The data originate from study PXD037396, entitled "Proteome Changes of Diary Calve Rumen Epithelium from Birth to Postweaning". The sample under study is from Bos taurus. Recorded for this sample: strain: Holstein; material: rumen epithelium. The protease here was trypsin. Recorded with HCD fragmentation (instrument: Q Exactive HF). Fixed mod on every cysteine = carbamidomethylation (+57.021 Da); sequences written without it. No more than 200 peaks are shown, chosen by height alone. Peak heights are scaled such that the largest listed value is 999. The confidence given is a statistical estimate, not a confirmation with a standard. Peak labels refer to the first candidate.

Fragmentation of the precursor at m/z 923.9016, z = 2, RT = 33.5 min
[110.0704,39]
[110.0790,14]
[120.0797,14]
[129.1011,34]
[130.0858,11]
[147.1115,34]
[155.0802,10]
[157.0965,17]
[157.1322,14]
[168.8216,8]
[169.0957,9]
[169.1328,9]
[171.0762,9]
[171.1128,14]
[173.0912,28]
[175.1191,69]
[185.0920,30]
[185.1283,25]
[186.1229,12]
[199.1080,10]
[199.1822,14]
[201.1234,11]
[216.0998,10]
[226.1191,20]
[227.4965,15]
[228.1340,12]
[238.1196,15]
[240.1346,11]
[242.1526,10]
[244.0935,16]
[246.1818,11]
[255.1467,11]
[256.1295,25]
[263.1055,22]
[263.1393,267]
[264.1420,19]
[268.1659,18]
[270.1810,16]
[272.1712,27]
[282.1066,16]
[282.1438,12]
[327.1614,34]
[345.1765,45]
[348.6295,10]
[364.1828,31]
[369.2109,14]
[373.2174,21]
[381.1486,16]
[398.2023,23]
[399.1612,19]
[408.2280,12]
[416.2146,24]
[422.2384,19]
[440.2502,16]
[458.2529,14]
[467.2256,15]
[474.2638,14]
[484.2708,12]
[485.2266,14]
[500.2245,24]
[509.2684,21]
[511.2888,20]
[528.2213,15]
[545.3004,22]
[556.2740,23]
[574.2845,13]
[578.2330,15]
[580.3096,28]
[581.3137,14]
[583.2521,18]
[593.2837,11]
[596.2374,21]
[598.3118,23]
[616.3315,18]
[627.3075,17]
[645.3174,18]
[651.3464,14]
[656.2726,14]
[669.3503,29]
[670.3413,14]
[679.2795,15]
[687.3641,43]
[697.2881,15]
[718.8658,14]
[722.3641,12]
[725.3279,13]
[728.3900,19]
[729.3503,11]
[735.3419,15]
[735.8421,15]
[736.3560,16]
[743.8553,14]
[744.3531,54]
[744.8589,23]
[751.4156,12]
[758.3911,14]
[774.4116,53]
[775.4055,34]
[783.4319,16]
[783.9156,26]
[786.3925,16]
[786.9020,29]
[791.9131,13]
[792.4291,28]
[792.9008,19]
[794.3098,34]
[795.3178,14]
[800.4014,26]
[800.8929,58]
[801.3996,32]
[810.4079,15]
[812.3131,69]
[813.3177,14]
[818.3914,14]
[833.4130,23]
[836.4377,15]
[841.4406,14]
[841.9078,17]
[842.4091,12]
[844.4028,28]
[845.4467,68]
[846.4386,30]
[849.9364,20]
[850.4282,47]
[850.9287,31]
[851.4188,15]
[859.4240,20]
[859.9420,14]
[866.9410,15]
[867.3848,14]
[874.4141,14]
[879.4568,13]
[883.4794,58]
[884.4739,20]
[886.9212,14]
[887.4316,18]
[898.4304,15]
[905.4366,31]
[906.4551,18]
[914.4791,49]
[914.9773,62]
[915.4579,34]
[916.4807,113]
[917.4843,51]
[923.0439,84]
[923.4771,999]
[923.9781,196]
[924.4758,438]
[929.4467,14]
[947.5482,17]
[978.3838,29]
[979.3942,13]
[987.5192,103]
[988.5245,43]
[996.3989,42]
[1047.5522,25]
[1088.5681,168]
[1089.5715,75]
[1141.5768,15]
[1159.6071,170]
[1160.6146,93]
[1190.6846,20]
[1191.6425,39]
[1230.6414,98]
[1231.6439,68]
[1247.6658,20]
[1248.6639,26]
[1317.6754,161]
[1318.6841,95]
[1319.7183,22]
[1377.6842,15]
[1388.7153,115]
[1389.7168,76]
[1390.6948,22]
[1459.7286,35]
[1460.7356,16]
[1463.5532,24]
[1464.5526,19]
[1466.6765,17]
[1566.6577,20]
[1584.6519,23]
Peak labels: Imm-H = 110.0704, Imm-F = 120.0797, a2 = 216.0998, b2 = 244.0935, y2 = 263.1393, y2 iso1 = 264.1420, y3 = 364.1828, b3 = 381.1486, b5-H2O = 578.2330, b5 = 596.2374, b12++ = 656.2726, b6-H2O = 679.2795, b6 = 697.2881, b7-H2O = 794.3098, b7-H2O iso1 = 795.3178, b7 = 812.3131, b7 iso1 = 813.3177, b9-H2O = 978.3838, b9-H2O iso1 = 979.3942, b9 = 996.3989, b15-H2O = 1566.6577, b15 = 1584.6519
Likeliest peptide: ENHSQTDPSPSMTATPF 0.99
PTMs: none
Chemical formula: C77H115N21O30S
Calculated mass: 1845.7839 Da
Share of listed intensity explained: 11%
Cleavages seen: 9 of 16
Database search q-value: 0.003
From protein: SH3 domain binding protein 1 (SH3BP1, E1BH11)
Location: 252-268
Observed mass: 1845.789 Da
Peptide ends: one end was not made by the enzyme
Stretches of unproven order: E1-N2, S4-Q5, P8-S9, P10-M12, T13-A14, P16-F17